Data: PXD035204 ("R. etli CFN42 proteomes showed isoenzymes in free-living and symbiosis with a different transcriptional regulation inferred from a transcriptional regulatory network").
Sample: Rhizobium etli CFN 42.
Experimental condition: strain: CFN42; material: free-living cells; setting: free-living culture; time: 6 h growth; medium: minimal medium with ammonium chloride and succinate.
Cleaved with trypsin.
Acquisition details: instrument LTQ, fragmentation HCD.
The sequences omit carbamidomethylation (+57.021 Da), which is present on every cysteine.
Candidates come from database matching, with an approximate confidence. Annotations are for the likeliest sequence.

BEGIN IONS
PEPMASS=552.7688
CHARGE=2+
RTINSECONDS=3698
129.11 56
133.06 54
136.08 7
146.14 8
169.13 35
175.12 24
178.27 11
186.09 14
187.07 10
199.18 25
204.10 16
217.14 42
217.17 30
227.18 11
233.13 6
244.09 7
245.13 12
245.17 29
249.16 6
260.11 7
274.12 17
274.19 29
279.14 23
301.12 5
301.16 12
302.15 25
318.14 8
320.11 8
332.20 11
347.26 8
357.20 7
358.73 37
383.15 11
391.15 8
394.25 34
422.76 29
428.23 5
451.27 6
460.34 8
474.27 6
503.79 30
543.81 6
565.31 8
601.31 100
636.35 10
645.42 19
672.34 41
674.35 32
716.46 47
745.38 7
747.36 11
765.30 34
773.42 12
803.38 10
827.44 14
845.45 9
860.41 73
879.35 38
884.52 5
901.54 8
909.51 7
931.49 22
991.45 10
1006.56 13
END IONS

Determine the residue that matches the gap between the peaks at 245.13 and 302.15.
Here the gap is 57.02, a match for glycine (G) with its residue mass of 57.02.

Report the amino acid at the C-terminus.
Arginine, symbol R.

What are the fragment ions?
y1 +R: 175.12
y6: 601.31
y6(2+): 301.16
y7 +A: 672.34
y8 +M: 803.38
y9 +G: 860.41
y10 +M: 991.45
b2 +LM: 245.13
b3 +G: 302.15
a2: 217.14
int. GMA: 260.11
int. MGM: 320.11
int. MGMA: 391.15

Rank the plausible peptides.
LMGMAPTGNGR (near certain)